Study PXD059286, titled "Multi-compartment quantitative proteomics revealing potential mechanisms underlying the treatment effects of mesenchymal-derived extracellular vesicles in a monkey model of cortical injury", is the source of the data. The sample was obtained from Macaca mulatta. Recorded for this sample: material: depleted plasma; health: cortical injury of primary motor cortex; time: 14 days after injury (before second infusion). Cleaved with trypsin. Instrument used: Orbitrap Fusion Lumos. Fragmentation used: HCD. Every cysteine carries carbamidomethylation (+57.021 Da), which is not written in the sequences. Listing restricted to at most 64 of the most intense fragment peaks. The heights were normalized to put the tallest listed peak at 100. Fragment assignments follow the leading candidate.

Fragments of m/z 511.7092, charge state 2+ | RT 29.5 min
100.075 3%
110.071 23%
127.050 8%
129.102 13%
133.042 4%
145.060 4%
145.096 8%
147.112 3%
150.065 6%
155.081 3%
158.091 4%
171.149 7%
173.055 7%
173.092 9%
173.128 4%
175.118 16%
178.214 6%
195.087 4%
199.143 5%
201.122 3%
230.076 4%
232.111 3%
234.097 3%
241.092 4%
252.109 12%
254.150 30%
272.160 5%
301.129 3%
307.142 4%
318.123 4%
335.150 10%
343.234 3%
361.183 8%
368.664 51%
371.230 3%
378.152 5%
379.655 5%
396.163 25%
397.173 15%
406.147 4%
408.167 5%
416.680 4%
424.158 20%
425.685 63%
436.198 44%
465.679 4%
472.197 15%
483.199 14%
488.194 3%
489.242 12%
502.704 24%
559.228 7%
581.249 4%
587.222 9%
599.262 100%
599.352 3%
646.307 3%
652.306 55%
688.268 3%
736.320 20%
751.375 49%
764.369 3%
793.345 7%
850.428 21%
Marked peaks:
110.07	immonium H
133.04	immonium C(cam)
145.06	a2
158.09	y1-NH3
173.06	b2
175.12	y1
195.09	int GH
230.08	b3
252.11	int GGH
301.13	int HY
318.12	y2-NH3
335.15	y2
368.66	y5++
396.16	a5
397.17	y6++
406.15	b5-H2O
416.68	y7-H2O++
424.16	b5
425.69	y7++
436.20	y3
483.20	y8++
502.70	precursor-H2O++
559.23	a6
581.25	y4-H2O
587.22	b6
599.26	y4
688.27	b7
736.32	y5
793.35	y6
Suggested sequence: GDGGHYTCR
Probability: 99%
Chemical formula: C40H59N15O15S | Bonds covered: 8 of 8 | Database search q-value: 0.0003 | Protein's organism: Macaca mulatta | Measured neutral mass: 1021.404 Da | Residues whose order the peaks leave open: none